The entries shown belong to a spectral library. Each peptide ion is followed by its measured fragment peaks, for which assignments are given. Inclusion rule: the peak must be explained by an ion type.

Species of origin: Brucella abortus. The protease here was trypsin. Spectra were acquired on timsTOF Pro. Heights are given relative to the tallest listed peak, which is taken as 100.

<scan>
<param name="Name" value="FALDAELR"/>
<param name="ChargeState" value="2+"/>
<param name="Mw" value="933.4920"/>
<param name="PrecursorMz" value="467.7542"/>
<mzs>716.392 603.310 787.431 488.281 288.203 429.194 219.109 271.174 417.248 698.388 229.117 471.261</mzs>
<intensities>100 65 42 32 7 5 3 3 2 2 1 1</intensities>
<annotation>"y6" "y5" "y7" "y4" "y2" "int(LDAE)" "b2" "y2-NH3" "y3" "y6-H2O" "int(LD)" "y4-NH3"</annotation>
</scan>
Assignment confidence: 99%

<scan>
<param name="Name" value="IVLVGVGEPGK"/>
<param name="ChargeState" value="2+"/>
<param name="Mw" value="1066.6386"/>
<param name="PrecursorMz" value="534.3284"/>
<mzs>643.342 855.494 742.409 487.250 301.189 326.244 954.564 586.313 428.251 343.161 412.222 724.405</mzs>
<intensities>100 83 61 34 29 18 16 15 7 6 5 4</intensities>
<annotation>"y7" "y9" "y8" "y5" "y3" "b3" "y10" "y6" "y9^2" "int(GVGE)" "y4-H2O" "y8-H2O"</annotation>
</scan>
Assignment confidence: 99%

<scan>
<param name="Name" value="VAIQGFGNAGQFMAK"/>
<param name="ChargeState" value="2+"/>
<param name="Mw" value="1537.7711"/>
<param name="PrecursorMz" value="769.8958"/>
<mzs>923.446 1127.530 1238.576 1538.785 1070.523 681.335 684.845 1255.596 866.418 412.258 628.307 616.356 752.374 588.352 242.150</mzs>
<intensities>100 89 72 54 49 43 42 38 29 26 18 18 15 12 10</intensities>
<annotation>"y9" "y11" "y12-NH3" "precursor" "y10" "y6" "y13^2" "y12" "y8" "b4" "y12^2" "b6" "y7" "a6" "int(IQ)"</annotation>
</scan>
Assignment confidence: 99%

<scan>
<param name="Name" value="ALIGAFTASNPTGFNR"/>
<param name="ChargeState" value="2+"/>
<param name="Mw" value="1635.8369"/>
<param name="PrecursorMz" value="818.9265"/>
<mzs>691.352 670.333 963.477 892.421 633.307 1064.508 493.249 298.213 573.346 1211.574 783.405 242.150 805.403</mzs>
<intensities>100 55 50 43 34 33 29 29 28 27 22 21 16</intensities>
<annotation>"y6" "y13^2" "y9" "y8" "y12-NH3^2" "y10" "y4" "b3" "b6" "y11" "y15^2" "int(IGA)" "y7"</annotation>
</scan>
Assignment confidence: 99%